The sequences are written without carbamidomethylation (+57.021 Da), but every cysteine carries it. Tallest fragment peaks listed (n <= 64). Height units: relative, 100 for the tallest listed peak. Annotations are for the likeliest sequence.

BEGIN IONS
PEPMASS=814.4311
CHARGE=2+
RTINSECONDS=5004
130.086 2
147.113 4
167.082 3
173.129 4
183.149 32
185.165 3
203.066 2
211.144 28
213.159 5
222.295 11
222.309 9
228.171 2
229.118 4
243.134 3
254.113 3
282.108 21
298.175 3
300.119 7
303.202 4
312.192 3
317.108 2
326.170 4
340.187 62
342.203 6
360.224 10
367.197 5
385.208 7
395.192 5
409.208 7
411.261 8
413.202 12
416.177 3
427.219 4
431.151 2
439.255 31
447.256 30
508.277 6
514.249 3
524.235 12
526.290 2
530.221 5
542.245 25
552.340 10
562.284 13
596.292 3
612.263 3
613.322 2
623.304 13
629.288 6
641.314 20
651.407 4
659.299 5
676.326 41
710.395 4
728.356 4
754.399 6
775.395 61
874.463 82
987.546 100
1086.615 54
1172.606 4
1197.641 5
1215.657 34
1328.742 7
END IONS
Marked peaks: y1-NH3 (130.09) | y1 (147.11) | int. PL-CO (183.15) | int. VI-CO (185.17) | b2 (203.07) | int. PL (211.14) | int. VI (213.16) | y2-H2O (228.17) | int. EV (229.12) | int. LE (243.13) | b3-H2O (282.11) | int. SPL (298.18) | b3 (300.12) | y3 (303.20) | int. NDS (317.11) | int. PLE (340.19) | int. LEV (342.20) | y4 (360.22) | a4 (385.21) | b4-H2O (395.19) | b4 (413.20) | int. VNDS (416.18) | int. SPLE (427.22) | int. PLEV (439.26) | y5 (447.26) | a5 (514.25) | b5-H2O (524.24) | b5 (542.25) | int. PLEVI (552.34) | y6 (562.28) | a6 (613.32) | b6-H2O (623.30) | b6 (641.31) | int. PLEVIV (651.41) | y7-NH3 (659.30) | y7 (676.33) | b7 (754.40) | y8 (775.40) | y9 (874.46) | y10 (987.55) | y11 (1086.62) | y12-H2O (1197.64) | y12 (1215.66) | y13 (1328.74)
ID: DSPLEVIVVNDSGGVK
Estimated confidence: firm
Chemical formula: C70H118N18O26
Precursor mass error: +0.7 ppm
Bonds covered: 13 of 15
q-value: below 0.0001
Species: Cajanus cajan
Residues the ladder does not order: D1-S2, G14-V15

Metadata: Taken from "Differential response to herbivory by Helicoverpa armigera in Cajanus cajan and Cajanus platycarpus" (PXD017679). The sample is from Cajanus cajan. Leaf protein extraction, FASP digestion with trypsin, C18 stage-tip cleanup, LC-MS/MS on Q Exactive HF. The sample: material: leaf. Protease used: trypsin. Data acquired on Q Exactive HF.